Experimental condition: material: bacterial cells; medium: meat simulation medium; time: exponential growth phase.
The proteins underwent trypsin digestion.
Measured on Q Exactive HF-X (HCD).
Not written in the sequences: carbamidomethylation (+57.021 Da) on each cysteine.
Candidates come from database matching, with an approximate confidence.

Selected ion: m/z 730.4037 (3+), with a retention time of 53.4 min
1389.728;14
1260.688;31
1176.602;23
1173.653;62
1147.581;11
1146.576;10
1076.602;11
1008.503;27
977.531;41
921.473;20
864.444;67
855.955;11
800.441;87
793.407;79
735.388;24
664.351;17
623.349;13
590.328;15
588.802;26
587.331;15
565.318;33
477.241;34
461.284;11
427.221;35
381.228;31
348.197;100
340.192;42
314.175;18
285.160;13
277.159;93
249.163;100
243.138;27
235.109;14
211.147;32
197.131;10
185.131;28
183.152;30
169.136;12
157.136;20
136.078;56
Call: IYALEPLESPVLAGGNPSPHK [0.99]
PTMs: none; Molecular formula: C100H157N25O30; Monoisotopic mass: 2188.1528 Da; Error: +16.6 ppm; Explained intensity: 87%; Bond coverage: 13 of 20; Protein match: Cysteine synthase (cysK, A0A2X0PVX8); Position in protein: 199-219; Species: Brochothrix thermosphacta; Residues whose order the peaks leave open: I1-Y2, P6-L7, G14-N16, P17-S18, P19-K21
Fragment annotation: a2 at 249.163, b3 at 348.197, b2 at 277.159, y16 2+ at 800.441, y8 at 793.407, y9 at 864.444, y12 at 1173.653, imm Y at 136.078, internal LEP at 340.192, y10 at 977.531, internal PLES at 427.221, internal YALE at 477.241, y5 at 565.318, internal PL at 211.147, y13 at 1260.688, y3 at 381.228, internal PL-CO at 183.152, internal AL at 185.131, internal LE at 243.138, internal AL-CO at 157.136, internal ALE at 314.175, b5 at 590.328, y12 2+ at 587.331, y14 at 1389.728, internal YA at 235.109, internal PLESPV at 623.349, internal PV-CO at 169.136, b4 at 461.284, y17-H2O 2+ at 855.955, y11 at 1076.602, internal PV at 197.131
Apparently also in the isolation window: IGNPASWAFAEAAR/2 at m/z 730.88, with b3 at 285.160, y6 at 664.351, y7 at 735.388, y8 at 921.473, y9 at 1008.503, y11 at 1176.602